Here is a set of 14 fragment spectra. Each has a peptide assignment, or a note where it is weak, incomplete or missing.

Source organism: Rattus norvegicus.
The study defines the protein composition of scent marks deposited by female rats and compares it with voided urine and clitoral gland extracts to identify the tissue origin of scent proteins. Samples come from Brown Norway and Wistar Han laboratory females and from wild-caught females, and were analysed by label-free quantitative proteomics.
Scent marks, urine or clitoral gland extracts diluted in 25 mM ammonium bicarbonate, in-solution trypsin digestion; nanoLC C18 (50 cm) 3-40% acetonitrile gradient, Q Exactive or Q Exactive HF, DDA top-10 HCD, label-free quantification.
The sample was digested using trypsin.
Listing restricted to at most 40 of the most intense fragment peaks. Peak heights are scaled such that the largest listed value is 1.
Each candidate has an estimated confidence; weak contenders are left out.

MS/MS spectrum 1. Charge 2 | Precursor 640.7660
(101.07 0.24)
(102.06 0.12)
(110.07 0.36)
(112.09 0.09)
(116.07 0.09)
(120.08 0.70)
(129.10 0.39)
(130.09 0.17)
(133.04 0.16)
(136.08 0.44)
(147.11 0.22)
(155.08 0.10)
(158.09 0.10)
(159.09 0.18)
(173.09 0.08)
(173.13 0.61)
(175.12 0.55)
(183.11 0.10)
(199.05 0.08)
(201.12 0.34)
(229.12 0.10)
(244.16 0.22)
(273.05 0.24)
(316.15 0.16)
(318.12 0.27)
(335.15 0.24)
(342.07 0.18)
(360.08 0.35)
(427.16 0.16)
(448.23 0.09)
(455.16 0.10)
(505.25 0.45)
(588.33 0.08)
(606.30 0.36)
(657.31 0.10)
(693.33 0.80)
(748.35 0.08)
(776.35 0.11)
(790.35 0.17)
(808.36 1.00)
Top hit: C[Pyro-carbamidomethyl]ESLDSTGLC[Carbamidomethyl]R
Conf.: moderate, 75%
Assigned peaks: y1 at 175.12; y2 at 335.15; y3 at 448.23; y4 at 505.25; y5 at 606.30; y6 at 693.33; y7 at 808.36; b2 at 273.05; b3 at 360.08; y1-NH3 at 158.09; y2-NH3 at 318.12; y7-H2O at 790.35; b3-H2O at 342.07; b4-H2O at 455.16; int(SL-CO) at 173.13; int(SL-H2O) at 183.11; int(SL) at 201.12; int(LD) at 229.12; int(SLD) at 316.15; immonium E at 102.06; immonium R-NH3 at 112.09; immonium C(cam) at 133.04

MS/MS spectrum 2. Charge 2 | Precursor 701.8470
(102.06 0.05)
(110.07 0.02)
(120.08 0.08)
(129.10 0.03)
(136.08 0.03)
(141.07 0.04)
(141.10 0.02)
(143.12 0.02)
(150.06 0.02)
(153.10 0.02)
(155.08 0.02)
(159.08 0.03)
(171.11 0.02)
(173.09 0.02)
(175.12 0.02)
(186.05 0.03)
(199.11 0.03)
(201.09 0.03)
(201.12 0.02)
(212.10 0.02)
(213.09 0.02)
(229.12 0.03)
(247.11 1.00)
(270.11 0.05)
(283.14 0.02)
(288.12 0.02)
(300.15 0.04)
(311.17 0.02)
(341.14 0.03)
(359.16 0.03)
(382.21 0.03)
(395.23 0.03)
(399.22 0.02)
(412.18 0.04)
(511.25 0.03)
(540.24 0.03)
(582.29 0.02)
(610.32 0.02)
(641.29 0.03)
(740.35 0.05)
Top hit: GTEAAGATVVEAVPM
Conf.: high, 90%
Assigned peaks: y1 at 150.06; y2 at 247.11; b2 at 159.08; b3 at 288.12; b4 at 359.16; b2-H2O at 141.07; b3-H2O at 270.11; b4-H2O at 341.14; b5-H2O at 412.18; b7-H2O at 540.24; b8-H2O at 641.29; b9-H2O at 740.35; int(AV-CO) at 143.12; int(AT-H2O) at 155.08; int(AV) at 171.11; int(AT) at 173.09; int(EA) at 201.09; int(TV) at 201.12; int(VE) at 229.12; int(VEA) at 300.15; int(VVEA) at 399.22; immonium E at 102.06

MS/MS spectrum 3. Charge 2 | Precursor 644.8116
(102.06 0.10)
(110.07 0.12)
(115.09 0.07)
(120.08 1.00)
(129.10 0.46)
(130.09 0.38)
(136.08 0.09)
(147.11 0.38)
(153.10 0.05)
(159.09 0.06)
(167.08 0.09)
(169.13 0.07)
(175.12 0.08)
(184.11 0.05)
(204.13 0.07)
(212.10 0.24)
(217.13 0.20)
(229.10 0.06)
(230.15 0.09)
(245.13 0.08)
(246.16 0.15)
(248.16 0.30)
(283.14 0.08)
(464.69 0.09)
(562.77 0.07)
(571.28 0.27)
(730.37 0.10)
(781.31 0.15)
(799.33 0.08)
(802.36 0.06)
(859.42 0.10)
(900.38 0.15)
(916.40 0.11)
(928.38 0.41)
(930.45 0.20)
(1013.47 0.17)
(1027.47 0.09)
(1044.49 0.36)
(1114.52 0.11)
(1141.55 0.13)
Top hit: FPNAEFAEITK with a sodium ion in place of a proton (+21.982 Da); the site is not settled
Conf.: high, 90%
Assigned peaks: y1 at 147.11; y2 at 248.16; y7 at 859.42; y8 at 930.45; y9 at 1044.49; y10 at 1141.55; y10²⁺ at 571.28; b2 at 245.13; b7 at 799.33; b8 at 928.38; y1-H2O at 129.10; y1-NH3 at 130.09; y2-H2O at 230.15; y9-NH3 at 1027.47; y10-NH3²⁺ at 562.77; a2 at 217.13; a8 at 900.38; int(PN-CO) at 184.11; int(PN) at 212.10; int(PNA) at 283.14; immonium E at 102.06; immonium F at 120.08

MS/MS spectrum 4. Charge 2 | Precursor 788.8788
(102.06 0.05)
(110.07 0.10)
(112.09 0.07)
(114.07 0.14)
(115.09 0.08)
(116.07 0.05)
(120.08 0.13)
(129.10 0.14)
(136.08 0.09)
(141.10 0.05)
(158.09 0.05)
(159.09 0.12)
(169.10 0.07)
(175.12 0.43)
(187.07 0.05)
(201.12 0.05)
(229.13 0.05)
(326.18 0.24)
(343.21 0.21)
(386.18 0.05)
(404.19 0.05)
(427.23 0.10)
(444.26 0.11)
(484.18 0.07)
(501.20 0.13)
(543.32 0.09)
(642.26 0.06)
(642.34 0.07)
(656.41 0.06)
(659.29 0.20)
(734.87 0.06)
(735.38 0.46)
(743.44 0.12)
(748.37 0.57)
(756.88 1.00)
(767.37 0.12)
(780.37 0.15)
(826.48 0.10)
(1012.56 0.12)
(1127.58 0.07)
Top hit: [Carbamyl]-GERDWM[Oxidation]SIVTPAR
Conf.: high, 85%
Assigned peaks: y1 at 175.12; y3 at 343.21; y4 at 444.26; y5 at 543.32; y6 at 656.41; y7 at 743.44; b3 at 386.18; b4 at 501.20; y1-NH3 at 158.09; y2-NH3 at 229.13; y3-NH3 at 326.18; y4-NH3 at 427.23; y8-CH4SO at 826.48; y9-CH4SO at 1012.56; y10-CH4SO at 1127.58; b4-NH3 at 484.18; precursor-CH4SO²⁺ at 756.88; precursor-NH3²⁺ at 780.37; immonium E at 102.06; immonium R-NH3 at 112.09; immonium W at 159.09

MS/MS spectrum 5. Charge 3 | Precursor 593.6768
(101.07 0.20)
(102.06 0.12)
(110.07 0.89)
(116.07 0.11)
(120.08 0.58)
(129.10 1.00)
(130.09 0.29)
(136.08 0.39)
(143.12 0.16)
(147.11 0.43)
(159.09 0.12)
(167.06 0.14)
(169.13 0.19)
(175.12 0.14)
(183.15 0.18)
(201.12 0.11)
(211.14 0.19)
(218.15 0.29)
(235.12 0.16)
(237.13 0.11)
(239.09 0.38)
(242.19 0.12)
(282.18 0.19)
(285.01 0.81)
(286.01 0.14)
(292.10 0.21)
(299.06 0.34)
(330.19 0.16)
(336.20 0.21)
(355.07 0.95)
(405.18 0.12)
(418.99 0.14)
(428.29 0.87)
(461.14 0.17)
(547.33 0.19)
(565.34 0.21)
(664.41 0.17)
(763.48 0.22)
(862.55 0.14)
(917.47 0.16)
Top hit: GSM[Oxidation]LKPSSLVVVHPLAK
Conf.: very high, 99%
Assigned peaks: y1 at 147.11; y2 at 218.15; y4 at 428.29; y5 at 565.34; y6 at 664.41; y7 at 763.48; y8 at 862.55; b3 at 292.10; b4 at 405.18; b9 at 917.47; y1-H2O at 129.10; y1-NH3 at 130.09; y2-NH3 at 201.12; int(PLA) at 282.18; int(VVH) at 336.20; immonium H at 110.07

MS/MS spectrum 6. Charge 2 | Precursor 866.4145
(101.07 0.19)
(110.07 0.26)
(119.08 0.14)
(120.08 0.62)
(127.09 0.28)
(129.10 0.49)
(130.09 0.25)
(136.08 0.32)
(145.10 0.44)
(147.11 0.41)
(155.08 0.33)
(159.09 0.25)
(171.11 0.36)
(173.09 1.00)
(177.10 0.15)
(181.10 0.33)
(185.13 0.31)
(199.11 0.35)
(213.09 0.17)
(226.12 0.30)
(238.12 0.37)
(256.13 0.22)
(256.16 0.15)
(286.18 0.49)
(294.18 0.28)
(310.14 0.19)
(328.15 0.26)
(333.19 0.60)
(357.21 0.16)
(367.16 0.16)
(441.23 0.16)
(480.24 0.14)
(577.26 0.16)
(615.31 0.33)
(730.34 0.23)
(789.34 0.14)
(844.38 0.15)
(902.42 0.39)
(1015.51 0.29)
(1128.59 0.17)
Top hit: TALAAFNAQNN[Deamidated]GTYFK
Conf.: high, 90%
Assigned peaks: y1 at 147.11; y2 at 294.18; y5 at 615.31; y6 at 730.34; y7 at 844.38; b2 at 173.09; b3 at 286.18; b4 at 357.21; y1-H2O at 129.10; y1-NH3 at 130.09; b2-H2O at 155.08; a2 at 145.10; int(AL) at 185.13; int(ALA) at 256.16; immonium Q at 101.07; immonium F at 120.08; immonium Y at 136.08

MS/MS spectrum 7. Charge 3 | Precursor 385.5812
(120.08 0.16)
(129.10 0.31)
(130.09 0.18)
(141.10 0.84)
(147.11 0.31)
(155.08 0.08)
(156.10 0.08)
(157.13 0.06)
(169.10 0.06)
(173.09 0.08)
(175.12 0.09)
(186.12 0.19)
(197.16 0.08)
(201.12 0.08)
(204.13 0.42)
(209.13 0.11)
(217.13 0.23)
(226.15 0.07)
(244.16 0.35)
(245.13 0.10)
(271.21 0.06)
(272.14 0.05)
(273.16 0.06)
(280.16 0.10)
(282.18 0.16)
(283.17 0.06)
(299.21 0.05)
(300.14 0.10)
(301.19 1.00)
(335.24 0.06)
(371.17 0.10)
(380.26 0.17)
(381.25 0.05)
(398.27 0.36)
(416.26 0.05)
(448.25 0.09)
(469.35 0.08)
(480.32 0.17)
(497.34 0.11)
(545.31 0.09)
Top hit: [Carbamidomethyl]-KLVVLPFPGK
Conf.: high, 85%
Assigned peaks: y1 at 147.11; y2 at 204.13; y3 at 301.19; y4 at 448.25; y5 at 545.31; y5²⁺ at 273.16; b1 at 186.12; b2 at 299.21; b3 at 398.27; b4 at 497.34; y1-H2O at 129.10; y1-NH3 at 130.09; y3-H2O at 283.17; b2-NH3 at 282.18; b2-H2O²⁺ at 141.10; b3-H2O at 380.26; b3-NH3 at 381.25; b4-NH3 at 480.32; a2 at 271.21; a4 at 469.35; int(PG) at 155.08; int(PF-CO) at 217.13; int(PF) at 245.13; immonium F at 120.08

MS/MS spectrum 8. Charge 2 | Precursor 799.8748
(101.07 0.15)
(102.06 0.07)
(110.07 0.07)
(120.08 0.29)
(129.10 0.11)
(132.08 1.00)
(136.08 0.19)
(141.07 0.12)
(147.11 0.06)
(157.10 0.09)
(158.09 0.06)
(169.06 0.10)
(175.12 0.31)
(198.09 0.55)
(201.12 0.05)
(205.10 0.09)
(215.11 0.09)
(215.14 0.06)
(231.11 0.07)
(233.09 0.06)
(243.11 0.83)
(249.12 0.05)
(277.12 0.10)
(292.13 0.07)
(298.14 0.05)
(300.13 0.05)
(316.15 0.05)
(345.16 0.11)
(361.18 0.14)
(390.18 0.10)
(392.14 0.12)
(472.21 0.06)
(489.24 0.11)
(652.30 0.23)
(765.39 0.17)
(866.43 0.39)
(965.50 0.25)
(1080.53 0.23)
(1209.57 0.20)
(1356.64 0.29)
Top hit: [Carbamidomethyl]-GQFEDVTLYQGER
Conf.: moderate, 70%
Assigned peaks: y1 at 175.12; y3 at 361.18; y4 at 489.24; y5 at 652.30; y6 at 765.39; y7 at 866.43; y8 at 965.50; y9 at 1080.53; y10 at 1209.57; y11 at 1356.64; b2 at 243.11; b3 at 390.18; y1-NH3 at 158.09; y4-NH3 at 472.21; a2 at 215.11; int(VT) at 201.12; int(TL) at 215.14; int(FE-CO) at 249.12; int(FE) at 277.12; int(YQ) at 292.13; int(DVT-H2O) at 298.14; int(DVT) at 316.15; int(FED) at 392.14; immonium Q at 101.07; immonium E at 102.06; immonium F at 120.08; immonium Y at 136.08

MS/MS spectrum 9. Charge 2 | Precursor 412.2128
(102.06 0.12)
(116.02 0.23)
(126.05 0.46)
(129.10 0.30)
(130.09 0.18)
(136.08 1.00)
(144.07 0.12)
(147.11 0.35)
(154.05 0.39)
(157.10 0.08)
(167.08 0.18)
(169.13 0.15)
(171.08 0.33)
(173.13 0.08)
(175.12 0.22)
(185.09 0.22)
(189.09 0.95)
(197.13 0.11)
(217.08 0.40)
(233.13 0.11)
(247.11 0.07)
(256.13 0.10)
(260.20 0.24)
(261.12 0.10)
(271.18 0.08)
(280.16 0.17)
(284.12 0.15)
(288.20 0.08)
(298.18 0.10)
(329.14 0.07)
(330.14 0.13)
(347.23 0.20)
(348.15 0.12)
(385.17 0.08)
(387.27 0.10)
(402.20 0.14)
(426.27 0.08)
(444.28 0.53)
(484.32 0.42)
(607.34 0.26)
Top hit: SEYPSLK
Conf.: very high, 99%
Assigned peaks: y1 at 147.11; y2 at 260.20; y3 at 347.23; y4 at 444.28; y5 at 607.34; b2 at 217.08; y1-H2O at 129.10; y1-NH3 at 130.09; y4-H2O at 426.27; a2 at 189.09; int(PS-CO) at 157.10; int(PS-H2O) at 167.08; int(PS) at 185.09; int(YP-CO) at 233.13; int(YP) at 261.12; int(PSL-H2O) at 280.16; int(PSL) at 298.18; int(YPS-H2O) at 330.14; int(YPS) at 348.15; immonium E at 102.06; immonium Y at 136.08

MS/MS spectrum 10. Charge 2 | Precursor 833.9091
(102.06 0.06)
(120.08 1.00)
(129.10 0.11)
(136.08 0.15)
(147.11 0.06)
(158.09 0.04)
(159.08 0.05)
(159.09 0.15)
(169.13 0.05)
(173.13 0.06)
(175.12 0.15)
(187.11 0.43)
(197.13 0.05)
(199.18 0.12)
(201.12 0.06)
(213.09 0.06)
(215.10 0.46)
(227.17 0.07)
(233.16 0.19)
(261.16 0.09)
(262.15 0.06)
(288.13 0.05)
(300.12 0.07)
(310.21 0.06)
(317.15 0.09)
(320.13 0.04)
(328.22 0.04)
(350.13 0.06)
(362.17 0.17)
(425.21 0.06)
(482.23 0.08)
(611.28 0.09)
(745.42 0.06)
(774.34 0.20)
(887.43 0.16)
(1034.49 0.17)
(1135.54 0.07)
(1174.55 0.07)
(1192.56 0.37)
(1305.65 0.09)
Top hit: DVFLGTFLYE[Carbamidomethyl]YSR
Conf.: moderate, 75%
Assigned peaks: y1 at 175.12; y2 at 262.15; y3 at 425.21; y4 at 611.28; y5 at 774.34; y6 at 887.43; y7 at 1034.49; y8 at 1135.54; y9 at 1192.56; y10 at 1305.65; b2 at 215.10; b3 at 362.17; y1-NH3 at 158.09; y9-H2O at 1174.55; a2 at 187.11; int(GT) at 159.08; int(FL-CO) at 233.16; int(FL) at 261.16; int(YE[Carbamidomethyl]) at 350.13; immonium F at 120.08; immonium Y at 136.08

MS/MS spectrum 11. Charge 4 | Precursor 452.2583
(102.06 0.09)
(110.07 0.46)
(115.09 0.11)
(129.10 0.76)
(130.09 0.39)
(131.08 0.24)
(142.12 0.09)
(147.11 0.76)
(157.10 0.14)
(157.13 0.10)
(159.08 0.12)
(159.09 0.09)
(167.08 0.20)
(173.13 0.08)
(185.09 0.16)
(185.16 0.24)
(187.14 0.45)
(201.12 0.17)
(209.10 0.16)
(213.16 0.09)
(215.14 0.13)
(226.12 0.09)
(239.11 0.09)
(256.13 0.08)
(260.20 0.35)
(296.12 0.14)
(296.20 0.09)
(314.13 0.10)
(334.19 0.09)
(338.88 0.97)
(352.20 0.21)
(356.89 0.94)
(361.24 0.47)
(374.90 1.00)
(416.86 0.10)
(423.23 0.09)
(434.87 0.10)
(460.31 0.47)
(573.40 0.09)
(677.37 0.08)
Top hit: LTHAGGKPSEPSAIVTIK
Conf.: high, 90%
Assigned peaks: y1 at 147.11; y2 at 260.20; y3 at 361.24; y4 at 460.31; y5 at 573.40; b2 at 215.14; b3 at 352.20; b4 at 423.23; y1-H2O at 129.10; y1-NH3 at 130.09; b3-H2O at 334.19; a2 at 187.14; int(PSA) at 256.13; int(PSE-H2O) at 296.12; int(PSE) at 314.13; immonium E at 102.06; immonium H at 110.07

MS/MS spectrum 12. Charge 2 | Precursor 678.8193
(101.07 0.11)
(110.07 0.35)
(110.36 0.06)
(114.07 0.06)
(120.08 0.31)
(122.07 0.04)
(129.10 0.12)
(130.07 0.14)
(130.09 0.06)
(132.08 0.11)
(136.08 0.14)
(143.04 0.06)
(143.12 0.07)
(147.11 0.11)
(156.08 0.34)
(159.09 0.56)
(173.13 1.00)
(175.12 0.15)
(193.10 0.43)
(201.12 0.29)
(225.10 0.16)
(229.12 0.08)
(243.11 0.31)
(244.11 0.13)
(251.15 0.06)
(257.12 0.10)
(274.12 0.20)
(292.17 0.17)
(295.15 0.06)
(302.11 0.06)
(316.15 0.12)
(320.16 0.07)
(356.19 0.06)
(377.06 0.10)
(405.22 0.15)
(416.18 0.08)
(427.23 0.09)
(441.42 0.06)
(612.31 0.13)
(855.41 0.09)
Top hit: SIDWGWGQAISH
Conf.: very high, 99%
Assigned peaks: y1 at 156.08; y2 at 243.11; y3 at 356.19; y4 at 427.23; y6 at 612.31; y8 at 855.41; b2 at 201.12; b3 at 316.15; y2-H2O at 225.10; a2 at 173.13; int(ID) at 229.12; int(WG) at 244.11; int(GQA) at 257.12; int(DW-CO) at 274.12; int(DW) at 302.11; immonium Q at 101.07; immonium H at 110.07; immonium W at 159.09

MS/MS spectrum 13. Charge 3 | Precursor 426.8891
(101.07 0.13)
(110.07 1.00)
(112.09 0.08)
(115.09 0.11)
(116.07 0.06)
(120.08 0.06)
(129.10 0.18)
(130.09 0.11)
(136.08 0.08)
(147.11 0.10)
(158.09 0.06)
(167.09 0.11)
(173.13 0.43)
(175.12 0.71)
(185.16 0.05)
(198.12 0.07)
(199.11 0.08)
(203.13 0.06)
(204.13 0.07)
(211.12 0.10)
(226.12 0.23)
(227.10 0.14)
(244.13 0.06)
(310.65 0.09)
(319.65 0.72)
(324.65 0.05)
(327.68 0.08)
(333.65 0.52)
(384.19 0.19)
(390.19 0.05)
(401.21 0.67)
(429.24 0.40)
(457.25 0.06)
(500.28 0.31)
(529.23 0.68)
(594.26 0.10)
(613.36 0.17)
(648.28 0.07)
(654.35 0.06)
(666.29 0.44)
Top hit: ARE[Carbamidomethyl]DHLVPER
Conf.: very low, 30%
Next best: ARED[Carbamidomethyl]HLVPER [very low, 25%]; [Carbamidomethyl]-AREDHLVPER [very low, 20%]
Localization is not certain.
Assigned peaks under the best match: y1 at 175.12; y3 at 401.21; y4 at 500.28; y5 at 613.36; b4 at 529.23; b5 at 666.29; b5²⁺ at 333.65; b6²⁺ at 390.19; y1-NH3 at 158.09; y3-NH3 at 384.19; b2-NH3 at 211.12; b5-H2O at 648.28; b5-H2O²⁺ at 324.65; int(PE-CO) at 199.11; int(PE) at 227.10; immonium H at 110.07; immonium R-NH3 at 112.09

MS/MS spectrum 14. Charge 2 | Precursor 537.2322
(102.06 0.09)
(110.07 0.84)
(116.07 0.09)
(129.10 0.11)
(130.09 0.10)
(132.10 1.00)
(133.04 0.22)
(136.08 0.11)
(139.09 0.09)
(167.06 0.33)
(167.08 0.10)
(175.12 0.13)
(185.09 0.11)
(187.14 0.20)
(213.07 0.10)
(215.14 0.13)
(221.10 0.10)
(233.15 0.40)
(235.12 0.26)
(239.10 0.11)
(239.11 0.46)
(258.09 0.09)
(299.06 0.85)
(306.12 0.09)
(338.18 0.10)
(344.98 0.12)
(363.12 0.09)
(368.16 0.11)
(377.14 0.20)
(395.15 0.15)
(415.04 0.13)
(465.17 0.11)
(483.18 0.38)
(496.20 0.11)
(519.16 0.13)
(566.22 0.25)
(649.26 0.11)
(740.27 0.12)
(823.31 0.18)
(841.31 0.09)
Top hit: C[Carbamidomethyl]PHTEDTTI
Conf.: very high, 99%
Assigned peaks: y1 at 132.10; y2 at 233.15; b2 at 258.09; b3 at 395.15; b4 at 496.20; b6 at 740.27; b7 at 841.31; y2-H2O at 215.14; b3-H2O at 377.14; b7-H2O at 823.31; a1 at 133.04; int(HT-H2O) at 221.10; int(PH) at 235.12; int(HT) at 239.11; int(HTE) at 368.16; int(HTED) at 483.18; immonium E at 102.06; immonium H at 110.07